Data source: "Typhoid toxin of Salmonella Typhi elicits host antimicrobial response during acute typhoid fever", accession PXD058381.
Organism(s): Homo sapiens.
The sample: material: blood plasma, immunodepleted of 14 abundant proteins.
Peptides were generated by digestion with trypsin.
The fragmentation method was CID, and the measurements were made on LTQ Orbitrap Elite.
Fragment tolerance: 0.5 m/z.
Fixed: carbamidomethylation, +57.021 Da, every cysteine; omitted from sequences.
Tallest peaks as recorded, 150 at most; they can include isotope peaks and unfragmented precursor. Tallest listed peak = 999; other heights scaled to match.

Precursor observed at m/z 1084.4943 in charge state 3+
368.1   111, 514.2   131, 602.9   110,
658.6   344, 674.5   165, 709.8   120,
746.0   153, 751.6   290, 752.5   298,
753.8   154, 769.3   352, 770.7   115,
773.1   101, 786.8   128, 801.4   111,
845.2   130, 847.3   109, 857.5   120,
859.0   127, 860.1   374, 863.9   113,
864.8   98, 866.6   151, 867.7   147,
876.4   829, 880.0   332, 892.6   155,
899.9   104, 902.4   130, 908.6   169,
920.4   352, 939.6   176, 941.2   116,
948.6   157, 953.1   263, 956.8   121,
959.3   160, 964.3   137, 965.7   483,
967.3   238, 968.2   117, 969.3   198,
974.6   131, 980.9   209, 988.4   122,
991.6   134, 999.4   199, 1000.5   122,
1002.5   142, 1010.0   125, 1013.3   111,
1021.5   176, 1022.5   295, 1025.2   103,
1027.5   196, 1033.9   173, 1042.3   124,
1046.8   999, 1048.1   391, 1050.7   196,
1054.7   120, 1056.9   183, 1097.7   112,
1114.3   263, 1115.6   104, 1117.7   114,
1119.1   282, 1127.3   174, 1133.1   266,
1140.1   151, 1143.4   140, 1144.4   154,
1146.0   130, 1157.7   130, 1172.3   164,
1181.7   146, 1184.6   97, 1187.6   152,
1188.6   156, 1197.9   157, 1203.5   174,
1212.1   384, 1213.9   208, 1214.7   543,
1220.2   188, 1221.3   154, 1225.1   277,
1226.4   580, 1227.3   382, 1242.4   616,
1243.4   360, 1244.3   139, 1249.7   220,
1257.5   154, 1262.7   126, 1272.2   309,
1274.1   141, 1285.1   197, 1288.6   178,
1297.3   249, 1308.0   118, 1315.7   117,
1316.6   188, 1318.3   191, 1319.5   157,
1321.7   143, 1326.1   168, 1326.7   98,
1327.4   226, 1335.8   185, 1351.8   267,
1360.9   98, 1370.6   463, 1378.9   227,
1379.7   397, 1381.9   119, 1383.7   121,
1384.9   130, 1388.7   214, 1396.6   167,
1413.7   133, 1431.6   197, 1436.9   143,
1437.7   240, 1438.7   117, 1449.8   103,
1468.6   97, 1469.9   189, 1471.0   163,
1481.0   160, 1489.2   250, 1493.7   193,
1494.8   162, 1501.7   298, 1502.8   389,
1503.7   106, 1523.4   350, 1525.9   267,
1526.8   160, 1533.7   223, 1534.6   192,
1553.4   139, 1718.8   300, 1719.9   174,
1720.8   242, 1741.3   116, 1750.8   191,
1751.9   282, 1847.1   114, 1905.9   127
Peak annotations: nothing assigned
Putative peptide: unassigned
Measured neutral mass: 3250.461 Da